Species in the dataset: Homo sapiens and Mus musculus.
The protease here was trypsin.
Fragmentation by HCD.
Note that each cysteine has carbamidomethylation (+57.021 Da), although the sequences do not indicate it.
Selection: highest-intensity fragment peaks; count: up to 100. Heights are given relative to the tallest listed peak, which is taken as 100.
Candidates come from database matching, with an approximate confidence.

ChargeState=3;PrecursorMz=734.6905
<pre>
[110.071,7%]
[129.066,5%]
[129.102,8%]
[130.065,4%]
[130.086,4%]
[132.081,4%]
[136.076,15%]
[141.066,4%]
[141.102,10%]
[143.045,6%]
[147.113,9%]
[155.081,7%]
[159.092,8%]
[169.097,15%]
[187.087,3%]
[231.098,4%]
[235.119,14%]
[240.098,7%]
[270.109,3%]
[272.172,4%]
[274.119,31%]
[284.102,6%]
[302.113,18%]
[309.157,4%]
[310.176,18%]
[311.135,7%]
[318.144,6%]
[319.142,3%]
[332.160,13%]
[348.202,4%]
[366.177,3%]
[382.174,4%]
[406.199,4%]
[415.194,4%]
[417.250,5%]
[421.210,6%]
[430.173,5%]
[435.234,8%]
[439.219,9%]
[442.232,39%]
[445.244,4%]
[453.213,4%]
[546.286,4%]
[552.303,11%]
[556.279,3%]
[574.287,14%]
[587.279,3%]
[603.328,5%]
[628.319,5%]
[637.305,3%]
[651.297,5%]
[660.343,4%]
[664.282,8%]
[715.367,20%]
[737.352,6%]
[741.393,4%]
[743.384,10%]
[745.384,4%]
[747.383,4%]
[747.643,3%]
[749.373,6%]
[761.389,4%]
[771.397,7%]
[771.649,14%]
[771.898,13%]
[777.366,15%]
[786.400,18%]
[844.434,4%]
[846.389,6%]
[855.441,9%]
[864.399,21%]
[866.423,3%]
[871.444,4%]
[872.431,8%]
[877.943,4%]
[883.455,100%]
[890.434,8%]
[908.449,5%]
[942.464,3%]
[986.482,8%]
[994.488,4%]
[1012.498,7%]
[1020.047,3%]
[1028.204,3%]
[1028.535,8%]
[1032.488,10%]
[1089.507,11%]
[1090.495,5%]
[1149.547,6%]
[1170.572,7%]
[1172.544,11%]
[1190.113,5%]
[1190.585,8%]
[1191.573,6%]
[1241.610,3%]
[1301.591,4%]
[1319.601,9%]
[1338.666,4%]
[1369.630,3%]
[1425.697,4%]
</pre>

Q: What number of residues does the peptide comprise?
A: 19 residues.

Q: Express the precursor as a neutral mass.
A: 2201.050 Da [(m/z − 1.00728) × 3].

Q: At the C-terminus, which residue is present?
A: That is lysine (K).

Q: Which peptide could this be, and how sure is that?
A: DWQPHISPAGTEPAYIEYK (very high, 99%)

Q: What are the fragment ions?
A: 883.46 y7; 442.23 y7(2+); 274.12 a2; 864.40 b7; 715.37 y5; 786.40 y6; 302.11 b2; 310.18 y2; 777.37 b6; 136.08 imm(Y); 169.10 int PA; 574.29 int PAYIE; 235.12 int PH; 332.16 int PAY; 1089.51 b10; 1172.54 b11-18; 552.30 y4; 141.10 int PA-28; 1032.49 b9; 439.22 y3; 1319.60 b12; 147.11 y1; 159.09 imm(W); 129.10 y1-18; 664.28 b5; 435.23 int PHIS; 110.07 imm(H); 1012.50 y8; 1170.57 y10; 737.35 int PAYIEY; 421.21 y3-18; 749.37 a6; 846.39 b7-18; 284.10 b2-18; 129.07 int AG; 430.17 b3; 651.30 b12-18(2+); 603.33 int PHISPA; 994.49 y8-18; 348.20 int PHI; 445.24 int PAYI; 877.94 y16-18(2+); 406.20 int YIE; 231.10 int TE; 1338.67 y12; 1301.59 b12-18; 130.09 y1-17; 1425.70 y13; 1241.61 y11; 942.46 y17-17(2+); 866.42 y7-17

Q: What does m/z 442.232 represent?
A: m/z: 442.232 | Ion: y7(2+) | Description: the last 7 residues (PAYIEYK), charge 2+